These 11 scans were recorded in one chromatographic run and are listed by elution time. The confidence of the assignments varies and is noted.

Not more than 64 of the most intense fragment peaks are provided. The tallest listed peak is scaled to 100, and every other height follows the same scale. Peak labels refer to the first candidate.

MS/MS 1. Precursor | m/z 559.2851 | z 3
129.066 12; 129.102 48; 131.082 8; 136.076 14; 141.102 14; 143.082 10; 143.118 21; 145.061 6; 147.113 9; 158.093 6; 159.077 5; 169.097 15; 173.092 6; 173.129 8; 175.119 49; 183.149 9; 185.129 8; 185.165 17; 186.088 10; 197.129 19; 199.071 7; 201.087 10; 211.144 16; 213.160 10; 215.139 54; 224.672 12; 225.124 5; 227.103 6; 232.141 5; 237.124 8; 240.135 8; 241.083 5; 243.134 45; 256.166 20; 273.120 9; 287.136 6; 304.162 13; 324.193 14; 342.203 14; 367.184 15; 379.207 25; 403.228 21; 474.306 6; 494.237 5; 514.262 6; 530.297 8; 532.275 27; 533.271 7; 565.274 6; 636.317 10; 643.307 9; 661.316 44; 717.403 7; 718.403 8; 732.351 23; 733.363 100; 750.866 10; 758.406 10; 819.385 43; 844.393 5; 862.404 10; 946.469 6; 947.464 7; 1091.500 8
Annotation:
175.119,y1
304.162,y2
403.228,y3
532.275,y4
661.316,y5
732.351,y6
819.385,y7
1091.500,y10
243.134,b2
342.203,b3
158.093,y1-17
287.136,y2-17
514.262,y4-18
643.307,y5-18
225.124,b2-18
324.193,b3-18
215.139,a2
273.120,internal SGQ
Ranking:
* EIVLESGQSAEEVER as its M+1 isotope (good, 90%)
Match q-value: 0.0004; Order not shown by the fragments: E1-I2, L4-E5, S6-Q8

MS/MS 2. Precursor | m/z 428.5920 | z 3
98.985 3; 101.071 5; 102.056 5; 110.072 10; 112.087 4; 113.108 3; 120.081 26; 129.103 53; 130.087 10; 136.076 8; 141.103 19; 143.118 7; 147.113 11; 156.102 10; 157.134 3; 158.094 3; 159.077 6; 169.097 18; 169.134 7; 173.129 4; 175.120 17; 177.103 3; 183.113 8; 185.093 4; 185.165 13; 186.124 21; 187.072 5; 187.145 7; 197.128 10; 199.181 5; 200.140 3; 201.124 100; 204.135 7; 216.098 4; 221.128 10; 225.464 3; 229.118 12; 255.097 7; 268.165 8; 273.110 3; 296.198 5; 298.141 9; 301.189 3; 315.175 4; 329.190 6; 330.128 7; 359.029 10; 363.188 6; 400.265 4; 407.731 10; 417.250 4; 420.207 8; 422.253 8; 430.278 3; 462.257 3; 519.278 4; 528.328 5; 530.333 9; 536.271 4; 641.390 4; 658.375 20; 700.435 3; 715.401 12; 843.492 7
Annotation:
147.113,y1
363.188,y3
462.257,y4
658.375,y6
843.492,y7
422.253,y7(2+)
528.328,y9(2+)
229.118,b2
129.103,y1-18
130.087,y1-17
201.124,a2
296.198,internal PVV
102.056,immonium E
Ranking:
* DILVK(+57.02)PVVSEK (fair, 65%)
* DILVKPVVSE(+57.02)K (speculative, 5%)

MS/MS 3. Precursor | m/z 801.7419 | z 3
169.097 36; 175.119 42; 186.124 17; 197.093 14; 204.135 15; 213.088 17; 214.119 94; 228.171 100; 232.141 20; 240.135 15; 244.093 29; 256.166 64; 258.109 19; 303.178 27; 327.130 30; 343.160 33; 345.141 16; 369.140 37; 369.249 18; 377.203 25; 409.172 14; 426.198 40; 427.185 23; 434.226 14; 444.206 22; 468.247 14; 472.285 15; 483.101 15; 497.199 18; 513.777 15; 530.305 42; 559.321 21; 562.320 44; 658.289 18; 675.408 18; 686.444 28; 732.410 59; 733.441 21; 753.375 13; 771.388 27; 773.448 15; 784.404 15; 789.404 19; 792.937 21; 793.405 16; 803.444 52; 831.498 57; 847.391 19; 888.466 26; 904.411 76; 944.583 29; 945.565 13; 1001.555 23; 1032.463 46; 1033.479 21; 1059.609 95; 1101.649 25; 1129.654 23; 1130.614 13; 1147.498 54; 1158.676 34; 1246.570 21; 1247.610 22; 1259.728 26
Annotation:
175.119,y1
232.141,y2
303.178,y3
530.305,y5
847.391,y8
904.411,y9
1032.463,y11
1147.498,y12
1246.570,y13
256.166,b2
369.249,b3
513.777,b9-18(2+)
228.171,a2
244.093,internal DGA
343.160,internal DQV
Ranking:
* (+57.02)-VVITKDETTIVDGAGDSDQVAGR (fair, 70%)

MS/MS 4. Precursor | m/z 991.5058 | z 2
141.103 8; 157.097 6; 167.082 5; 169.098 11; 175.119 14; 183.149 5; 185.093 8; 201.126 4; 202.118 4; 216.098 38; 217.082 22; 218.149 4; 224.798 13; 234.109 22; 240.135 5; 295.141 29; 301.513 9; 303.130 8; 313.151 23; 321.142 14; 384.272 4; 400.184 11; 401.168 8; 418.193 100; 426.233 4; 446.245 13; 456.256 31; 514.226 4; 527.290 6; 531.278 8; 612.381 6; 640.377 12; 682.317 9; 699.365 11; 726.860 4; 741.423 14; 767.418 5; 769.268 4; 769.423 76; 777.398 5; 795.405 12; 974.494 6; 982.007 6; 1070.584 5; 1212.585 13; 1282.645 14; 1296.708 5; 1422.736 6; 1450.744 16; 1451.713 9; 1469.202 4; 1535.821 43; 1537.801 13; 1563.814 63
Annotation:
234.109,y2
321.142,y3
418.193,y4
531.278,y5
699.365,y7
1212.585,y14
456.256,b4
527.290,b5
640.377,b6
769.423,b7
1282.645,b14
1450.744,b16
1563.814,b17
216.098,y2-18
217.082,y2-17
303.130,y3-18
400.184,y4-18
401.168,y4-17
612.381,a6
741.423,a7
1422.736,a16
1535.821,a17
982.007,parent-18(2+)
141.103,internal PA-28
157.097,internal SP-28
167.082,internal SP-18
169.098,internal PA
185.093,internal SP
295.141,internal PSQ-18
313.151,internal PSQ
426.233,internal LPSQ
Ranking:
* RALDALEPGTGGGSPALPSQS as its M+1 isotope (good, 90%)
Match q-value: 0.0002; Order not shown by the fragments: R1-D4, P8-S14, P15-A16, Q20-S21

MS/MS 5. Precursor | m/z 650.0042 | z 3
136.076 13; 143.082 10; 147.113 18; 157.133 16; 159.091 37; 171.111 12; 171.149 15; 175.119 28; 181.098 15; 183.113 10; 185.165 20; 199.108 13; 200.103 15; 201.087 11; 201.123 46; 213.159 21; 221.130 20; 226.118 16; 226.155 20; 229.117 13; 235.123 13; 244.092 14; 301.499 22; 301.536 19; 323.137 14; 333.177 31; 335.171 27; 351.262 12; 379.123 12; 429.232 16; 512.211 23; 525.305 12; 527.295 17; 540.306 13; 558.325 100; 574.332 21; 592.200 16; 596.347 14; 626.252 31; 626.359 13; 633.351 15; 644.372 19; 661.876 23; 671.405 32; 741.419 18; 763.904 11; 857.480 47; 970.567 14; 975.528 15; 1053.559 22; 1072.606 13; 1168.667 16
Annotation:
147.113,y1
333.177,y3
558.325,y5
671.405,y6
857.480,y7
970.567,y8
1168.667,y10
661.876,y12(2+)
512.211,b5
626.252,b6
540.306,y5-18
323.137,b3-17
159.091,immonium W
Ranking:
* NPQN(+0.98)GNPGPTLWLPKGEK (tentative, 55%)
* N(+0.98)PQNGNPGPTLWLPKGEK (speculative, 20%)
* NPQNGN(+0.98)PGPTLWLPKGEK (speculative, 10%)

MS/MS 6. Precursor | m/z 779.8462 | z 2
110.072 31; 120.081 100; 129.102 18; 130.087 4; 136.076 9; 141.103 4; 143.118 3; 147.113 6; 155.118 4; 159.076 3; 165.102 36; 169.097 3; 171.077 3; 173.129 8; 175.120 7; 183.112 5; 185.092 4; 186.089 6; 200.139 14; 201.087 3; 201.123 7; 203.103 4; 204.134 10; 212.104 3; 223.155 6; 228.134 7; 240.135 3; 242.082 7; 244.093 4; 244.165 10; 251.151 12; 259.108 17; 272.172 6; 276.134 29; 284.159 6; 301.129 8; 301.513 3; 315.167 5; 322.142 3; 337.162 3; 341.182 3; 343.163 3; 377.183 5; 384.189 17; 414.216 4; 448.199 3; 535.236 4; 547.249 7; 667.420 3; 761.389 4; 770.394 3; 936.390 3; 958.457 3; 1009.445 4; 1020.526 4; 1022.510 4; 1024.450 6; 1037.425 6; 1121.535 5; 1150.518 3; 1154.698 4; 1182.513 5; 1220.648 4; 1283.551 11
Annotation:
384.189,y3
547.249,y4
1024.450,y8
1182.513,y10
1283.551,y11
276.134,b2
377.183,b3
259.108,b2-17
159.076,internal SA
186.089,internal AN
223.155,internal HI-28
244.093,internal NE
251.151,internal HI
301.129,internal YH
414.216,internal YHI
448.199,internal FYH
110.072,immonium H
120.081,immonium F
136.076,immonium Y
Ranking:
* FQTSANESFYHID (fair, 70%)

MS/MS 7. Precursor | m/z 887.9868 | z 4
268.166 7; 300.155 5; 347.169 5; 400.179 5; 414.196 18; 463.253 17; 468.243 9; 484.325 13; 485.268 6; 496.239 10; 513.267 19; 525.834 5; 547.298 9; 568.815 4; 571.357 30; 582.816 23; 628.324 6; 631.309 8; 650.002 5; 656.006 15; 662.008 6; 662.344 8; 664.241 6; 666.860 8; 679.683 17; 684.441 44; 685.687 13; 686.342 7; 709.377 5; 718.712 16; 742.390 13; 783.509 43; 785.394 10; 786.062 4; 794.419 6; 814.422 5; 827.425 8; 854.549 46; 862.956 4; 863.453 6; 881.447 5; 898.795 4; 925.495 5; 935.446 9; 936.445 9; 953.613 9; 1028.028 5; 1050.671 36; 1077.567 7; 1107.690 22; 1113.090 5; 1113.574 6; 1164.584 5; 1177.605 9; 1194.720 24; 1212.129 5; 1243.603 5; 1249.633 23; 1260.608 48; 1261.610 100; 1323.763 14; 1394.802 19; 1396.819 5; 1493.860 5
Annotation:
484.325,y4
571.357,y5
684.441,y6
783.509,y7
854.549,y8
953.613,y9
1050.671,y10
525.834,y10(2+)
1107.690,y11
1194.720,y12
1323.763,y13
1394.802,y14
1493.860,y15
925.495,b10
463.253,b10(2+)
547.298,b12(2+)
582.816,b13(2+)
666.860,b15(2+)
794.419,b18(2+)
862.956,b19(2+)
628.324,b21(3+)
662.008,b22(3+)
1028.028,b23(2+)
685.687,b23(3+)
1077.567,b24(2+)
718.712,b24(3+)
1113.090,b25(2+)
742.390,b25(3+)
1177.605,b26(2+)
814.422,b27(3+)
1249.633,b28(2+)
898.795,b30(3+)
268.166,internal PVA
300.155,internal VAE
662.344,b22(3+) M+1
863.453,b19(2+) M+1
Ranking:
* RRPASAGSAAPAAPAPASHGTTAVAESGPVAVISPLVR as its M+1 isotope (firm, 99%)
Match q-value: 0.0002; Order not shown by the fragments: R1-A10, P11-A12, P14-A15, P16-S18, G20-T21, P35-R38

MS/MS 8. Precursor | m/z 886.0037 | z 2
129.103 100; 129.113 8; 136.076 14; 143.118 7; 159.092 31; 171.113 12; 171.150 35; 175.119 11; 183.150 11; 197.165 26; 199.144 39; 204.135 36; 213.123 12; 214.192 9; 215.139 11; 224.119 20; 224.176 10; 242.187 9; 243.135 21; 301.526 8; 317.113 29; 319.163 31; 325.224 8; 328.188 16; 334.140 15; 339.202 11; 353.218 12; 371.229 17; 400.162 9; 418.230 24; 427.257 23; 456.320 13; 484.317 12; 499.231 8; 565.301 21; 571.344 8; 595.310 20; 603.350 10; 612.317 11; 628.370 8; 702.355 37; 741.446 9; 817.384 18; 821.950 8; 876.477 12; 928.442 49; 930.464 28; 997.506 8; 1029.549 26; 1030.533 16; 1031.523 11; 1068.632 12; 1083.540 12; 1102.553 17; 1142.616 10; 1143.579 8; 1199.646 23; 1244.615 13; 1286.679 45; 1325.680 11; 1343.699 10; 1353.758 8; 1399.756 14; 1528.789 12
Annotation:
204.135,y2
319.163,y3
418.230,y4
565.301,y5
702.355,y6
817.384,y7
930.464,y8
1029.549,y9
1142.616,y10
1199.646,y11
1286.679,y12
1399.756,y13
1528.789,y14
242.187,b2
371.229,b3
484.317,b4
571.344,b5
628.370,b6
741.446,b7
1068.632,b10
603.350,b11(2+)
129.103,y1-18
224.176,b2-18
353.218,b3-18
214.192,a2
456.320,a4
876.477,parent-18(2+)
328.188,internal VID
400.162,internal DHF
499.231,internal DHFV
Ranking:
* KIEISGIVIDHFVDGK as its M+1 isotope (good, 90%)
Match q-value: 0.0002; Order not shown by the fragments: K1-I2, G15-K16

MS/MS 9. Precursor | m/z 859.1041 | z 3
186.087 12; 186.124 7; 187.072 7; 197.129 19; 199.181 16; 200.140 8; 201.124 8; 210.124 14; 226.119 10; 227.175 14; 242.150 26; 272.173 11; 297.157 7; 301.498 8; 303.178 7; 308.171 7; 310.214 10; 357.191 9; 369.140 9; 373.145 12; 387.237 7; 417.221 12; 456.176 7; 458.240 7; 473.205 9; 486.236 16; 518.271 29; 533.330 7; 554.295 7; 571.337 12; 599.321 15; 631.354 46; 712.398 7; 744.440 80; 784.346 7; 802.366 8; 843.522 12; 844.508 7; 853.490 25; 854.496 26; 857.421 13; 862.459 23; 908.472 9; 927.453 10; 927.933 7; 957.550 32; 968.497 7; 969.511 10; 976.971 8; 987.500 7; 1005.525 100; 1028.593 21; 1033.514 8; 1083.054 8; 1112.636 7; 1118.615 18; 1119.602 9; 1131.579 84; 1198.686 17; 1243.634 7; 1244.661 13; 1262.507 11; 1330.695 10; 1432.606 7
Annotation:
303.178,y3
417.221,y4
518.271,y5
631.354,y6
744.440,y7
957.550,y9
1028.593,y10
571.337,y11(2+)
1198.686,y12
802.366,b8
1262.507,b12
1432.606,b14
369.140,b4-18
456.176,b5-18
784.346,b8-18
242.150,internal GLA
Ranking:
* EAADSSQLTDEDIGLANVILTNGAR as its M+2 isotope (good, 90%)
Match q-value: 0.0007; Order not shown by the fragments: E1-L8, T9-D12, N17-V18, G23-R25

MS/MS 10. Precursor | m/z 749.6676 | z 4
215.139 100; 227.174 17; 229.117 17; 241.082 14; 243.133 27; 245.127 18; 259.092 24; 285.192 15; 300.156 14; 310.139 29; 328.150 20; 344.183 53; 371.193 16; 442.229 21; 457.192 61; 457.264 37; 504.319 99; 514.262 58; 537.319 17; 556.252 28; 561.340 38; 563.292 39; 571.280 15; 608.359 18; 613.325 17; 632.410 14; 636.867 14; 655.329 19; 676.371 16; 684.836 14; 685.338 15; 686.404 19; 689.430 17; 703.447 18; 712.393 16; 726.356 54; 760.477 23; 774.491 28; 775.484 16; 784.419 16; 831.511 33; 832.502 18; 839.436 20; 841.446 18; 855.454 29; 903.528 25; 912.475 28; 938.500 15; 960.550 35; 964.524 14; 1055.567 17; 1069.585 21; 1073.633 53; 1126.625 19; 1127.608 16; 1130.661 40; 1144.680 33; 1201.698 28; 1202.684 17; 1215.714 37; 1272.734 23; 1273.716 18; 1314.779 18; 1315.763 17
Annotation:
504.319,y4
632.410,y5
703.447,y6
774.491,y7
903.528,y8
1073.633,y10
537.319,y10(2+)
1144.680,y11
1215.714,y12
608.359,y12(2+)
1314.779,y13
215.139,b2
344.183,b3
457.264,b4
1055.567,b10
1126.625,b11
841.446,b16(2+)
300.156,internal GLE
310.139,internal PTE-18
328.150,internal PTE
371.193,internal AGLE
457.192,internal PTEE
655.329,internal PTEEVV
Ranking:
* TIELVK(+57.02)GGAEAPTEEVVAAGLEAAKPFIK (tentative, 50%)
* TIELVKGGAE(+57.02)APTEEVVAAGLEAAKPFIK (speculative, 10%)
* TIELVKGGAEAPTEEVVAAGLEAAK(+57.02)PFIK (speculative, 5%)

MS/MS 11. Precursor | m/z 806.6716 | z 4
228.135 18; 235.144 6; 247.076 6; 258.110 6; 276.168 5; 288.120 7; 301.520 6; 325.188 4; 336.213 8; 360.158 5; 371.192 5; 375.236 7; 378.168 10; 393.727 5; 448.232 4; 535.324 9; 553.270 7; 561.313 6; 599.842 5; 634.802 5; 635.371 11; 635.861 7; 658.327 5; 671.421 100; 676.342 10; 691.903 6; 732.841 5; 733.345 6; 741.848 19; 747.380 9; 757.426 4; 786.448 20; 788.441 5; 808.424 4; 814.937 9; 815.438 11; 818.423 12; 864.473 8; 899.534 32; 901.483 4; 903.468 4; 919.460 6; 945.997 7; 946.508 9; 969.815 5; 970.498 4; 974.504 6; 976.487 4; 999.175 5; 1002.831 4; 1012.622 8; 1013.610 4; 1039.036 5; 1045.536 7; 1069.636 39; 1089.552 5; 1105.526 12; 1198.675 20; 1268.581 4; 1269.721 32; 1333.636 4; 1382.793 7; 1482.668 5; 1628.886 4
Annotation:
276.168,y2
375.236,y3
671.421,y6
336.213,y6(2+)
786.448,y7
393.727,y7(2+)
899.534,y8
1012.622,y9
1069.636,y10
535.324,y10(2+)
1198.675,y11
599.842,y11(2+)
1269.721,y12
635.371,y12(2+)
1382.793,y13
691.903,y13(2+)
757.426,y14(2+)
1628.886,y15
814.937,y15(2+)
864.473,y16(2+)
945.997,y17(2+)
1039.036,y19(2+)
1089.552,y20(2+)
999.175,y29(3+)
228.135,b2
325.188,b3
788.441,b8
903.468,b9
974.504,b10
1045.536,b11
658.327,b7-17
946.508,a10
247.076,internal DM
258.110,internal N(+0.98)AA
288.120,internal TGE
360.158,internal DMI
371.192,internal LN(+0.98)AA
378.168,internal YVD
448.232,internal PVGHG
561.313,internal PVGHGL
815.438,y15(2+) M+1
Ranking:
* NLPVGHGLN(+0.98)AATGEYVDMIAEGIIDPAKVTR as its M+1 isotope (good, 90%)
Order not shown by the fragments: N1-L2, V4-L8, G13-E14, P26-K28, T30-R31

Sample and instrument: Sample from Streptomyces peucetius subsp. caesius. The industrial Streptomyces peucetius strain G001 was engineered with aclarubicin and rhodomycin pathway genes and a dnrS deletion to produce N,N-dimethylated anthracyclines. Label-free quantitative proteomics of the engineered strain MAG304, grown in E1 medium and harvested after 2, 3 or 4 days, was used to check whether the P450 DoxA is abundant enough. Proteins were digested with trypsin. Instrument = Q Exactive HF; fragmentation = HCD.